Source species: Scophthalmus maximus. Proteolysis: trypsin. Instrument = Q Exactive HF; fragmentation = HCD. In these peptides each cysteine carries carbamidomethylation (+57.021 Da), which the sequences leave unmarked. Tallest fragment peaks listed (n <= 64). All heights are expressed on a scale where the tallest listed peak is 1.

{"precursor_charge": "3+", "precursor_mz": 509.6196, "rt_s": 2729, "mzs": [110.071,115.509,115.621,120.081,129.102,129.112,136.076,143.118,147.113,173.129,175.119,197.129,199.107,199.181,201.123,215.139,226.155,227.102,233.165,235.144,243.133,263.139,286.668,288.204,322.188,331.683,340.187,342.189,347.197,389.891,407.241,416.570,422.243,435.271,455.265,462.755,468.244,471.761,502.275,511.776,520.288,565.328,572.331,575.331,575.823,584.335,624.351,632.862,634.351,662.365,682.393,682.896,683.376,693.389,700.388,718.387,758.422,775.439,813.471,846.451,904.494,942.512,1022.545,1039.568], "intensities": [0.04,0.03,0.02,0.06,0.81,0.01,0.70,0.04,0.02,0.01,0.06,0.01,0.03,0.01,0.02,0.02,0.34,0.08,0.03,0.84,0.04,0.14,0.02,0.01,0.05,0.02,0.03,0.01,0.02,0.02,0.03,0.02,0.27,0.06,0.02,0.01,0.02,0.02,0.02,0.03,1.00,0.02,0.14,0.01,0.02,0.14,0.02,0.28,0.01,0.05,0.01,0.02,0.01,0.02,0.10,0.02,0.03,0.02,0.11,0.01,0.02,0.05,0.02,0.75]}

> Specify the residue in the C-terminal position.
R, that is, arginine.

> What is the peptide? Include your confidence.
YVPKPEIQHLFR 0.99

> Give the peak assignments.
110.071 imm H, 120.081 imm F, 129.112 imm R, 136.076 imm Y, 175.119 y1+, 197.129 internal VP, 199.107 internal PE-CO, 215.139 internal EI-CO, 226.155 internal PK, 227.102 internal PE, 235.144 a2+, 243.133 internal EI, 263.139 b2+, 286.668 y4++, 322.188 y2+, 340.187 internal PEI, 342.189 y5-NH3++, 389.891 y9+++, 407.241 y6++, 422.243 y10+++, 435.271 y3+, 455.265 y11+++, 462.755 y7-H2O++, 468.244 internal PEIQ, 471.761 y7++, 511.776 y8-NH3++, 520.288 y8++, 572.331 y4+, 575.331 y9-H2O++, 575.823 y9-NH3++, 584.335 y9++, 624.351 y10-NH3++, 632.862 y10++, 682.393 y11++, 682.896 y11++ isotope, 693.389 internal PKPEIQ, 700.388 y5+, 718.387 internal PEIQHL, 813.471 y6+, 942.512 y7+, 1022.545 y8-NH3+, 1039.568 y8+